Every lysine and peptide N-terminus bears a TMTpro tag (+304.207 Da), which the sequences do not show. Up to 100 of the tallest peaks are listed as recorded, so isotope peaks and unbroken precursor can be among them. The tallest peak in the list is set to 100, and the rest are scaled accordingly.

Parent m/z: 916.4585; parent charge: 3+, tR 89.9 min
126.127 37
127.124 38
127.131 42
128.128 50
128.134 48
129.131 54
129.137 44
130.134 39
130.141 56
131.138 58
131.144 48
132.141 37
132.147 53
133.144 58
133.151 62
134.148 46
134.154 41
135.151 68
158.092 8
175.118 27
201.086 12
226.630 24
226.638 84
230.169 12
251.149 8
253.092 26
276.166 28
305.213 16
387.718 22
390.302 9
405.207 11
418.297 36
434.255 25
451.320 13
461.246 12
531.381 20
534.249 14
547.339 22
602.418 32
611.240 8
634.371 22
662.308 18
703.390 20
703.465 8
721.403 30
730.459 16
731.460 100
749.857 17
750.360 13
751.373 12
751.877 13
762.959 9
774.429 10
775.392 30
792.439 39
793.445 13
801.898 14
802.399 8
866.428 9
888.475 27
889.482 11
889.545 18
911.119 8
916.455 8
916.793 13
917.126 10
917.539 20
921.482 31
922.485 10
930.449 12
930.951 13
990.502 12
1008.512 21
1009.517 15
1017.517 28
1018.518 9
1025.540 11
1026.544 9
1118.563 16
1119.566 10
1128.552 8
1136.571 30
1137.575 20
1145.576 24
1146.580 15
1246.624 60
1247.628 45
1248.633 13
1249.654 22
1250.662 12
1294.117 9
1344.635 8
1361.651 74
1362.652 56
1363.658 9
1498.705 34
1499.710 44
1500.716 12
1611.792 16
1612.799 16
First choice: ELSSAESQLHDTQELLQEETR (prob. 0.99)
Modifications: only the fixed ones
Formula: C108[13C]7H188N30[15N]2O45
Calculated monoisotopic mass: 2746.3582 Da
Error: -1.6 ppm
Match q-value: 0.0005
Protein: Myosin-14 (Myh14, Q6URW6)
Protein positions: 1330-1350
Species: Mus musculus
Neutral mass: 2746.354 Da
Residues the ladder does not order: none
Assignments: 1361.65 [y(11)], 135.15 [tag reporter], 133.15 [tag reporter], 1246.62 [y(10)], 131.14 [tag reporter], 133.14 [tag reporter], 1362.65 [y(11)+i], 130.14 [tag reporter], 129.13 [tag reporter], 132.15 [tag reporter], 128.13 [tag reporter], 131.14 [tag reporter], 128.13 [tag reporter], 134.15 [tag reporter], 1247.63 [y(10)+i], 129.14 [tag reporter], 1499.71 [y(12)+i], 127.13 [tag reporter], 134.15 [tag reporter], 792.44 [b(5)], 130.13 [tag reporter], 127.12 [tag reporter], 132.14 [tag reporter], 126.13 [tag reporter], 1498.71 [y(12)], 921.48 [b(6)], 1136.57 [b(8)], 721.40 [b(4)], 775.39 [y(6)], 276.17 [y(2)], 1017.52 [y(8)], 888.48 [y(7)], 175.12 [y(1)], 253.09 [int HD], 434.26 [b(1)], 1145.58 [y(9)], 547.34 [b(2)], 1249.65 [b(9)], 634.37 [b(3)], 1008.51 [b(7)], 1137.58 [b(8)+i], 703.39 [b(4)-H2O], 662.31 [y(5)], 749.86 [y(12)^2], 305.21 [tag ion], 1611.79 [y(13)], 1118.56 [b(8)-H2O], 1612.80 [y(13)+i], 1009.52 [b(7)+i], 1146.58 [y(9)+i], 801.90 [b(12)^2], 534.25 [y(4)], 750.36 [y(12)^2+i], 751.88 [b(11)^2+i], 793.45 [b(5)+i], 930.95 [b(14)^2+i], 916.79 [p^3+i], 1248.63 [y(10)+2i], 1500.72 [y(12)+2i], 201.09 [int AE], 751.37 [b(11)^2], 1250.66 [b(9)+i], 930.45 [b(14)^2], 990.50 [b(7)-H2O], 889.48 [y(7)+i], 405.21 [y(3)], 917.13 [p^3+2i], 922.49 [b(6)+i], 774.43 [b(5)-H2O], 1119.57 [b(8)-H2O+i], 1018.52 [y(8)+i], 1363.66 [y(11)+2i], 158.09 [y(1)-NH3], 802.40 [b(12)^2+i], 1344.64 [y(11)-NH3], 1128.55 [y(9)-NH3], 251.15 [int LH], 916.46 [p^3]

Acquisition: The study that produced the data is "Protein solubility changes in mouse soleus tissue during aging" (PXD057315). The specimen is from Mus musculus. The sample: run type: fraction series; material: soleus muscle; fraction: 30. Proteins were cut into peptides with trypsin. Data were collected with HCD fragmentation on Orbitrap Exploris 480.